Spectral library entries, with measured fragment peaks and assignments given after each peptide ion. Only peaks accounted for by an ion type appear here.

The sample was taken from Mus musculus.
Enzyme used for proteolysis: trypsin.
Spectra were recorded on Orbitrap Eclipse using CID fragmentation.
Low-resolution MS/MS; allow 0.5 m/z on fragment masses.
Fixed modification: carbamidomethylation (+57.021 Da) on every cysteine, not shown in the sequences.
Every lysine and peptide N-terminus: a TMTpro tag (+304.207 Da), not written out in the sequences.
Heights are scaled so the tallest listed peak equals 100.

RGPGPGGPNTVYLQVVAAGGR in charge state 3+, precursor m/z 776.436
(343.05, 8)[y4-NH3] (431.29, 12)[y5] (530.41, 38)[y6] (548.03, 11)[b9++] (629.34, 27)[y7] (648.04, 38)[b11++] (729.21, 100)[b12++] (739.52, 17)[y8-H2O] (757.27, 45)[y8] (849.91, 27)[b14++]
(870.33, 19)[y9] (890.81, 22)[b15-H2O++ or b15-NH3++] (899.38, 29)[b15++] (934.44, 27)[y20++] (949.13, 39)[b16++] (984.78, 11)[b17++] (1020.40, 24)[b18++] (1033.57, 75)[y10] (1077.12, 12)[b20++] (1439.78, 14)[b12-H2O]
(1444.81, 9)[y14]
ID confidence: 99%

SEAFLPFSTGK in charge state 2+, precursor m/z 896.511
(451.09, 15)[y1] (508.37, 14)[y2] (592.23, 26)[b3] (609.27, 11)[y3] (739.35, 60)[b4] (824.53, 11)[a5] (852.38, 87)[b5] (940.57, 100)[y6] (1053.76, 40)[y7]
ID confidence: 99%